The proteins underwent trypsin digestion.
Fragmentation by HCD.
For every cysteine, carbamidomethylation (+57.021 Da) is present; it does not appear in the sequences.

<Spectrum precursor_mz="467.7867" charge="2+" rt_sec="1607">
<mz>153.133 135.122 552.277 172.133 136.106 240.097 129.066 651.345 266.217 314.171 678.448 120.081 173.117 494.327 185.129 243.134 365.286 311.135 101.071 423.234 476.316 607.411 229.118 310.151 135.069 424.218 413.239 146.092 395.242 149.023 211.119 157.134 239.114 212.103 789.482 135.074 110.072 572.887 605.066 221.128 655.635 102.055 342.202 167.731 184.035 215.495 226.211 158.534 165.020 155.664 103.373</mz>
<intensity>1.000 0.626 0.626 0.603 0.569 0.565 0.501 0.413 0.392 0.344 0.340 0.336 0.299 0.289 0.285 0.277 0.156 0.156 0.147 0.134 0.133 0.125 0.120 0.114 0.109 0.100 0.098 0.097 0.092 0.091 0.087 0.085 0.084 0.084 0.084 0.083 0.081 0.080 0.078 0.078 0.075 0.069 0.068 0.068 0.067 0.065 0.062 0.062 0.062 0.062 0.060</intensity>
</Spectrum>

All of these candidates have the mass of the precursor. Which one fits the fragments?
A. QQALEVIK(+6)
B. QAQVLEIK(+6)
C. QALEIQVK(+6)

A, QQALEVIK(+6). Per candidate, the matched b and y ions number 6 for A, 3 for B and 1 for C.

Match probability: 99%
Assigned peaks: 101.07 -> a_1 | 102.06 -> Imm-E | 135.12 -> y_1-H2O | 136.11 -> y_1-NH3 | 153.13 -> y_1 | 157.13 -> internal AL-CO | 185.13 -> internal AL | 229.12 -> internal EV | 239.11 -> b_2-H2O | 240.10 -> b_2-NH3 | 243.13 -> internal LE | 266.22 -> y_2 | 310.15 -> b_3-H2O | 311.14 -> b_3-NH3 | 314.17 -> internal ALE | 342.20 -> internal LEV | 365.29 -> y_3 | 395.24 -> y_7-NH3^2 | 413.24 -> internal ALEV | 423.23 -> b_4-H2O | 424.22 -> b_4-NH3 | 476.32 -> y_4-H2O | 494.33 -> y_4 | 552.28 -> b_5-H2O | 607.41 -> y_5 | 651.35 -> b_6-H2O | 678.45 -> y_6 | 789.48 -> y_7-NH3